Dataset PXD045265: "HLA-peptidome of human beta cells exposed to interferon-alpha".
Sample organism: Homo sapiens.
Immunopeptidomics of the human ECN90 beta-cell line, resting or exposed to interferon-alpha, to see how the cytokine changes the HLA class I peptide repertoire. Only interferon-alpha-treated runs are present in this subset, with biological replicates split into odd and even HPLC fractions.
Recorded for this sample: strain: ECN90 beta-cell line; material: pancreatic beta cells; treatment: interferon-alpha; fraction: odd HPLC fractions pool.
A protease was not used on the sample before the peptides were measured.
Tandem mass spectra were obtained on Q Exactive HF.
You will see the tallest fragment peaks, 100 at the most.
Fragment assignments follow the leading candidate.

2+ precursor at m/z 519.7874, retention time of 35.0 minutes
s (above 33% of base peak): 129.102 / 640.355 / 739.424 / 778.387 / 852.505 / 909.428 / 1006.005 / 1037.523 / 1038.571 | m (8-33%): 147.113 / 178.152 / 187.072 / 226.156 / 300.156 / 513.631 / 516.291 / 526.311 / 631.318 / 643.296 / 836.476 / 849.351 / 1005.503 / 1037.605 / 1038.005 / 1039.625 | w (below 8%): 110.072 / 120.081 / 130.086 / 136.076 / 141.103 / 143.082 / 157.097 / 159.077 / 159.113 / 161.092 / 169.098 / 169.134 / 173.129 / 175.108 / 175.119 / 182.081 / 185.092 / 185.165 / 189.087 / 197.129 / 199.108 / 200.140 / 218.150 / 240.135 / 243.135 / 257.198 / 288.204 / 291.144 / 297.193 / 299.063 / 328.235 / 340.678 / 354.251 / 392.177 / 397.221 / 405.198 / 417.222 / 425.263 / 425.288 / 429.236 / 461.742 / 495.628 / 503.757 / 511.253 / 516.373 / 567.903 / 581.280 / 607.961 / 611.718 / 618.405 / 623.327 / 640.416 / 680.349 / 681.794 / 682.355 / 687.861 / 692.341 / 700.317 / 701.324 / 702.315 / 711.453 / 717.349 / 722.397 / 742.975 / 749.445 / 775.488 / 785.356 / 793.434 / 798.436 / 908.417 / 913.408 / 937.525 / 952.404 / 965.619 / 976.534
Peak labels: 288.204 y2 +RL; 425.263 y3 +H; 526.311 y4 +T; 640.355 y5 +N; 739.424 y6 +V; 852.505 y7 +L; 187.072 b2 +GE; 300.156 b3 +L; 623.327 y5-NH3; 722.397 y6-NH3; 159.077 a2; 1038.571 precursor; 110.072 Imm-H
Best match: GELVNTHRL - 99%
Modifications: none | Chemical formula: C44H75N15O14 | Error: -1.5 ppm | Matched intensity: 25% | Protein: Ras GTPase-activating-like protein IQGAP3 (IQGAP3, Q86VI3) | Position in protein: 1284-1292 | Taxon: Homo sapiens | Neutral mass: 1037.560 Da | Order not fixed by the main ion series: G1-E2, R8-L9
Probable second peptide in the scan: KMFDVGGQR, charge 2, m/z 519.26; its peaks: 175.119 y1; 417.222 y4; 516.291 y5; 631.318 y6; 778.387 y7; 909.428 y8